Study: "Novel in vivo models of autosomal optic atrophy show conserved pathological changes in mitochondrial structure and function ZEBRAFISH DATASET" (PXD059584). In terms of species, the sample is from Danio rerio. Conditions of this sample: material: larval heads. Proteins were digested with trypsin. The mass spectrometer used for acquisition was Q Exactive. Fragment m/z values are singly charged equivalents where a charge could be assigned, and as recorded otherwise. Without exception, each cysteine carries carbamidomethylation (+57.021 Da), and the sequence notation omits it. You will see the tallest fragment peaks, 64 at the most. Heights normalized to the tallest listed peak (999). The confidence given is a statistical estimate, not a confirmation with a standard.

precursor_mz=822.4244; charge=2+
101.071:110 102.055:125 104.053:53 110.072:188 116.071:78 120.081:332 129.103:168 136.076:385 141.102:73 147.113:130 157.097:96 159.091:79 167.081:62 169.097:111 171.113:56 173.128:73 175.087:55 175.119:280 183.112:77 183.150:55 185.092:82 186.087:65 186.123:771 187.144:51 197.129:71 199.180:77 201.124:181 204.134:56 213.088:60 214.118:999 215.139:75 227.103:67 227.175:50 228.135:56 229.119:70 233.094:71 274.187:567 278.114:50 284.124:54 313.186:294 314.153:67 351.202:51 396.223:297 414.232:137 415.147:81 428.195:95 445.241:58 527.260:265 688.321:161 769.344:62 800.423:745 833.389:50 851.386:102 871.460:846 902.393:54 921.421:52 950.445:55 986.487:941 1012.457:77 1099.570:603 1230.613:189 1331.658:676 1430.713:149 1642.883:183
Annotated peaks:
m/z 214.118: b2
m/z 986.487: y9
m/z 871.460: y8
m/z 186.123: a2
m/z 800.423: y7
m/z 1331.658: y12
m/z 1099.570: y10
m/z 274.187: y2
m/z 396.223: b4-H2O
m/z 313.186: b3
m/z 175.119: y1
m/z 527.260: b5-H2O
m/z 1230.613: y11
m/z 201.124: internal VT
m/z 414.232: b4
m/z 169.097: internal AP
m/z 101.071: immonium Q
m/z 157.097: internal PS-CO
m/z 185.092: internal PS
m/z 183.112: internal VT-H2O
m/z 173.128: internal VT-CO
m/z 141.102: internal AP-CO
m/z 233.094: internal TM
m/z 229.119: internal ID
m/z 167.081: internal PS-H2O
m/z 228.135: internal QV
m/z 284.124: internal DAP
m/z 104.053: immonium M
Matches: {"NVVTMIDAPSQVDVR": "99%"}
Modified residues: none | Formula: C69H118N20O24S | Theoretical neutral mass: 1642.8349 Da | Precursor mass error: -0.4 ppm | Matched intensity: 71% | Cleavages seen: 9 of 14 | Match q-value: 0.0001 | Source protein: Tenascin isoform X1 (tncb, A0AC58JH92) | Residues: 862-876 | Protein's organism: Danio rerio | Measured neutral mass: 1642.834 Da | Order not shown by the fragments: N1-V2, P9-D13